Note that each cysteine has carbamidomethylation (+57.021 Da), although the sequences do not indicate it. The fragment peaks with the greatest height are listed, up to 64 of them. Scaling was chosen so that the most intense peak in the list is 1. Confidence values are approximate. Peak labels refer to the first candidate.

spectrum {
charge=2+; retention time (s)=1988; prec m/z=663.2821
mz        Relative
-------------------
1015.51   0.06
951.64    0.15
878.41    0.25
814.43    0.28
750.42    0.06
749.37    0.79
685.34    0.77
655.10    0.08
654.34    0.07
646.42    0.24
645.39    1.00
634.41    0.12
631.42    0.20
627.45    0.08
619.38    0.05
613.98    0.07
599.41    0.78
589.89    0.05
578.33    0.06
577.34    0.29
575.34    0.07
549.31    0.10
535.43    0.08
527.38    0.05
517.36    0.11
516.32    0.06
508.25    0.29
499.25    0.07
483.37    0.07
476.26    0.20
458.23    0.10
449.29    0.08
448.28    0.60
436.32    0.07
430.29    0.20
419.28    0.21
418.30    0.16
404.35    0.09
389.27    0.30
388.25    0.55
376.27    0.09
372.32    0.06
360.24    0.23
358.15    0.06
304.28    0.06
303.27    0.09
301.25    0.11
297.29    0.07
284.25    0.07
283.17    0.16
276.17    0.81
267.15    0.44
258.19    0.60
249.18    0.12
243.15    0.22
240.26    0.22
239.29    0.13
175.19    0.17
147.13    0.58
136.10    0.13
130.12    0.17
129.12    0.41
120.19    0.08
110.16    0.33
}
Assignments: 175.19: y(1)+ +R | 436.32: y(3)+ +NM[+15.9949] | 749.37: y(6)+ +PSE | 878.41: y(7)+ +E | 1015.51: y(8)+ +H | 508.25: y(8)++ | 589.89: y(9)++ +Y | 448.28: b(3)+ +FYH | 577.34: b(4)+ +E | 418.30: y(3)-H2O+ | 419.28: y(3)-NH3+ | 634.41: y(5)-H2O+ | 430.29: b(3)-H2O+ | 283.17: a(2)+ | 549.31: a(4)+ | 654.34: parent-H2O++ | 110.16: imm(H) | 136.10: imm(Y) | 449.29: b(3)+ 13C | 578.33: b(4)+ 13C | 750.42: y(6)+ 13C
Sequence: FYHEPSENM[+15.9949]R
Estimated probability: 0.99
Elemental formula: C57H80N16O19S
Calculated monoisotopic mass: 1324.5506 Da
Intensity explained: 30%
Bonds covered: 6 of 9
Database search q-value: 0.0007
Measured neutral mass: 1324.550 Da
Order taken from the database: P5-E7, N8-M9

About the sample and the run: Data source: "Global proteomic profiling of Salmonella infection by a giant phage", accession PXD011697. Species sampled: Salmonella phage SPN3US. Sample conditions: material: cells; medium: M9CA medium with glucose. The digestion used trypsin. Analysis was carried out on Orbitrap Fusion Lumos. Fragments were measured at unit resolution, so match them within 0.5 m/z.